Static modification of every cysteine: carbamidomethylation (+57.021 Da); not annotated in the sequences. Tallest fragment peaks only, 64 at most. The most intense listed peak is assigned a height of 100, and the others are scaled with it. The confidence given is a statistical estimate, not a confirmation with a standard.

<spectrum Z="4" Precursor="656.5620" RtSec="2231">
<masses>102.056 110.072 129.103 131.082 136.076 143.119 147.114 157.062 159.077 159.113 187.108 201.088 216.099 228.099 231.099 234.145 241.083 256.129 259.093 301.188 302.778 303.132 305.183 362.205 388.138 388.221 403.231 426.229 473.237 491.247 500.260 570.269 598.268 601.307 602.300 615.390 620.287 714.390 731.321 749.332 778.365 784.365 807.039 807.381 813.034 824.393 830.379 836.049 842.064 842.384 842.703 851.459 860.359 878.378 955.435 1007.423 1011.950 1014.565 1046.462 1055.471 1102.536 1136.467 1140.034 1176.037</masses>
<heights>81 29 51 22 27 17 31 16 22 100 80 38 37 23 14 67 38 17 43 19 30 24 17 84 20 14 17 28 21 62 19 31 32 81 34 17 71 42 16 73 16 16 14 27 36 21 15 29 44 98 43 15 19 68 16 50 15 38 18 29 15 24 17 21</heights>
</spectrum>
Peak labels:
- 147.114: y1 +K
- 234.145: y2 +S
- 305.183: y3 +A
- 362.205: y4 +G
- 491.247: y5 +E
- 620.287: y6 +E
- 749.332: y7 +E
- 878.378: y8 +E
- 1007.423: y9 +E
- 1136.467: y10 +E
- 1140.034: y20(2+)
- 813.034: y22(3+) +SA
- 842.064: y23(3+) +S
- 187.108: b2 +VS
- 129.103: y1-18
- 473.237: y5-18
- 731.321: y7-18
- 860.359: y8-18
- 1046.462: y18-17(2+)
- 256.129: b3-18
- 159.113: a2
- 131.082: internal SA-28
- 159.077: internal SA
- 216.099: internal SAG
- 231.099: internal EE-28
- 241.083: internal EE-18
- 259.093: internal EE
- 303.132: internal SSAG
- 388.138: internal EEE
- 102.056: immonium E
Interpretation: VSSAGLSLKKEEEEEEEEEEGASK, probability 99%
Elemental formula: C107H175N27O49
Error: +6.0 ppm
Intensity explained: 57%
Protein: Alpha-internexin (Ina, P23565)
Protein positions: 439-462
Residues the ladder does not order: S3-A4, G5-E14

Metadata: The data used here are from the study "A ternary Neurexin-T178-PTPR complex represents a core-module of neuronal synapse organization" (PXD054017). The study's record names Mus musculus and Rattus norvegicus. The proteins were cleaved with trypsin. Fragmentation = HCD.